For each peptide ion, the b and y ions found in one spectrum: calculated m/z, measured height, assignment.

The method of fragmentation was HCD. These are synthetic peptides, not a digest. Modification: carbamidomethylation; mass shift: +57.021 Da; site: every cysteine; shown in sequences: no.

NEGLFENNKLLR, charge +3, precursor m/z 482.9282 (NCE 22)
mass=602.346;height=1.00 <y10++>
mass=517.293;height=0.31 <y8++>
mass=244.093;height=0.16 <b2>
mass=443.759;height=0.12 <y7++>
mass=666.867;height=0.11 <y11++>
mass=573.835;height=0.09 <y9++>
mass=301.114;height=0.04 <b3>
mass=379.238;height=0.02 <y6++>
mass=401.287;height=0.02 <y3>
mass=414.198;height=0.01 <b4>

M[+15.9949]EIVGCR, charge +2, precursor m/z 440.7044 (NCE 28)
mass=491.239;height=1.00 <y4>
mass=604.324;height=0.69 <y5>
mass=392.171;height=0.62 <y3>
mass=277.085;height=0.43 <b2>
mass=390.169;height=0.41 <b3>
mass=733.366;height=0.18 <y6>
mass=175.119;height=0.07 <y1>
mass=335.150;height=0.04 <y2>
mass=489.238;height=0.01 <b4>

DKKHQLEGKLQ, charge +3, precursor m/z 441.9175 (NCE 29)
mass=540.812;height=1.00 <y9++>
mass=532.796;height=0.98 <b9++>
mass=574.320;height=0.68 <y5>
mass=589.338;height=0.66 <b10++>
mass=375.716;height=0.57 <b6++>
mass=476.764;height=0.53 <y8++>
mass=445.277;height=0.47 <y4>
mass=147.076;height=0.40 <y1>
mass=319.174;height=0.36 <b5++>
mass=440.238;height=0.36 <b7++>
mass=244.129;height=0.28 <b2>
mass=468.749;height=0.28 <b8++>
mass=687.404;height=0.26 <y6>
mass=372.224;height=0.25 <b3>
mass=509.283;height=0.21 <b4>
mass=260.160;height=0.15 <y2>
mass=637.342;height=0.11 <b5>
mass=255.145;height=0.09 <b4++>
mass=408.235;height=0.09 <y7++>
mass=344.205;height=0.08 <y6++>
mass=388.255;height=0.06 <y3>
mass=604.859;height=0.06 <y10++>
mass=750.426;height=0.06 <b6>
mass=815.462;height=0.06 <y7>
mass=879.468;height=0.06 <b7>
mass=936.490;height=0.06 <b8>

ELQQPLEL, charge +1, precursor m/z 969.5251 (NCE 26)
mass=471.281;height=1.00 <y4>
mass=499.251;height=0.27 <b4>
mass=838.430;height=0.24 <b7>
mass=709.388;height=0.16 <b6>
mass=599.340;height=0.14 <y5>
mass=371.193;height=0.12 <b3>
mass=243.134;height=0.09 <b2>
mass=727.398;height=0.09 <y6>
mass=261.145;height=0.06 <y2>
mass=596.304;height=0.06 <b5>

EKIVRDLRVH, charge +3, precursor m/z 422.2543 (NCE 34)
mass=504.309;height=1.00 <y8++>
mass=524.330;height=0.71 <y4>
mass=156.077;height=0.66 <y1>
mass=262.669;height=0.47 <y4++>
mass=447.767;height=0.43 <y7++>
mass=313.703;height=0.16 <b5++>
mass=398.233;height=0.15 <y6++>
mass=255.145;height=0.14 <y2>
mass=568.357;height=0.14 <y9++>
mass=639.357;height=0.10 <y5>
mass=411.246;height=0.08 <y3>
mass=555.343;height=0.07 <b9++>
mass=505.809;height=0.05 <b8++>
mass=320.182;height=0.03 <y5++>
mass=626.398;height=0.02 <b5>
mass=741.425;height=0.02 <b6>
mass=258.145;height=0.01 <b2>

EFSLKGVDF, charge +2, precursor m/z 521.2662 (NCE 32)
mass=166.086;height=1.00 <y1>
mass=281.113;height=0.53 <y2>
mass=765.414;height=0.52 <y7>
mass=565.298;height=0.45 <y5>
mass=277.118;height=0.15 <b2>
mass=678.382;height=0.13 <y6>
mass=876.446;height=0.07 <b8>
mass=761.419;height=0.05 <b7>
mass=364.150;height=0.04 <b3>
mass=912.483;height=0.04 <y8>

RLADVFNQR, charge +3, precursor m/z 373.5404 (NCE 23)
mass=456.257;height=1.00 <b4>
mass=555.325;height=0.93 <b5>
mass=417.220;height=0.83 <y3>
mass=564.289;height=0.54 <y4>
mass=282.648;height=0.15 <y4++>
mass=303.178;height=0.13 <y2>
mass=702.393;height=0.06 <b6>
mass=175.119;height=0.05 <y1>
mass=341.230;height=0.05 <b3>
mass=270.192;height=0.03 <b2>
mass=209.114;height=0.01 <y3++>
mass=332.182;height=0.01 <y5++>
mass=663.357;height=0.01 <y5>

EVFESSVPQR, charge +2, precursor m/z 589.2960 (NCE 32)
mass=673.363;height=1.00 <y6>
mass=949.474;height=0.70 <y8>
mass=400.230;height=0.69 <y3>
mass=802.405;height=0.53 <y7>
mass=586.331;height=0.31 <y5>
mass=229.118;height=0.25 <b2>
mass=499.299;height=0.14 <y4>
mass=175.119;height=0.09 <y1>
mass=376.187;height=0.05 <b3>
mass=505.229;height=0.03 <b4>
mass=303.178;height=0.02 <y2>

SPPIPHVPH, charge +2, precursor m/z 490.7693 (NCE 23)
mass=796.446;height=1.00 <y7>
mass=586.310;height=0.70 <y5>
mass=156.077;height=0.58 <y1>
mass=185.092;height=0.46 <b2>
mass=447.253;height=0.41 <y8++>
mass=398.727;height=0.28 <y7++>
mass=395.229;height=0.27 <b4>
mass=253.130;height=0.26 <y2>
mass=282.145;height=0.15 <b3>
mass=728.409;height=0.13 <b7>
mass=699.394;height=0.06 <y6>
mass=293.658;height=0.04 <y5++>
mass=352.198;height=0.03 <y3>
mass=629.341;height=0.03 <b6>
mass=489.257;height=0.02 <y4>

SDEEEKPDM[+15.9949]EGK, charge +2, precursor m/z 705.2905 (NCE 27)
mass=692.292;height=1.00 <y6>
mass=604.261;height=0.75 <y10++>
mass=820.387;height=0.37 <y7>
mass=204.134;height=0.30 <y2>
mass=590.194;height=0.28 <b5>
mass=332.109;height=0.22 <b3>
mass=461.151;height=0.22 <b4>
mass=1206.447;height=0.22 <b10>
mass=480.212;height=0.21 <y4>
mass=949.430;height=0.17 <y8>
mass=661.774;height=0.16 <y11++>
mass=203.066;height=0.15 <b2>
mass=930.369;height=0.15 <b8>
mass=1263.468;height=0.14 <b11>
mass=1078.472;height=0.12 <y9>
mass=147.113;height=0.10 <y1>
mass=539.740;height=0.10 <y9++>
mass=718.289;height=0.10 <b6>

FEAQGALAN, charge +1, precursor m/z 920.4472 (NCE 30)
mass=277.118;height=1.00 <b2>
mass=348.155;height=0.93 <b3>
mass=604.273;height=0.64 <b6>
mass=476.214;height=0.52 <b4>
mass=204.098;height=0.27 <y2>
mass=717.357;height=0.27 <b7>
mass=533.235;height=0.18 <b5>
mass=133.061;height=0.17 <y1>
mass=317.182;height=0.13 <y3>
mass=573.299;height=0.12 <y6>

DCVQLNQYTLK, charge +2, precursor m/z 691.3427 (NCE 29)
mass=276.065;height=1.00 <b2>
mass=1007.552;height=0.66 <y8>
mass=879.493;height=0.59 <y7>
mass=766.409;height=0.51 <y6>
mass=1106.620;height=0.35 <y9>
mass=375.133;height=0.27 <b3>
mass=147.113;height=0.24 <y1>
mass=361.245;height=0.20 <y3>
mass=524.308;height=0.18 <y4>
mass=503.192;height=0.16 <b4>
mass=260.197;height=0.15 <y2>
mass=652.366;height=0.12 <y5>
mass=616.276;height=0.08 <b5>
mass=504.280;height=0.03 <y8++>
mass=553.814;height=0.03 <y9++>
mass=633.829;height=0.02 <y10++>

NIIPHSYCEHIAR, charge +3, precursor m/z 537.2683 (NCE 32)
mass=635.293;height=1.00 <y10++>
mass=586.767;height=0.98 <y9++>
mass=1035.468;height=0.89 <y8>
mass=228.134;height=0.84 <b2>
mass=948.436;height=0.30 <y7>
mass=626.282;height=0.25 <b10++>
mass=691.835;height=0.20 <y11++>
mass=518.237;height=0.17 <y8++>
mass=496.299;height=0.15 <y4>
mass=785.372;height=0.15 <y6>
mass=1172.527;height=0.15 <y9>
mass=175.119;height=0.14 <y1>
mass=246.156;height=0.12 <y2>
mass=341.218;height=0.11 <b3>
mass=359.240;height=0.08 <y3>
mass=625.342;height=0.08 <y5>
mass=248.653;height=0.05 <y4++>
mass=682.824;height=0.05 <b11++>
mass=393.190;height=0.04 <y6++>
mass=474.721;height=0.04 <y7++>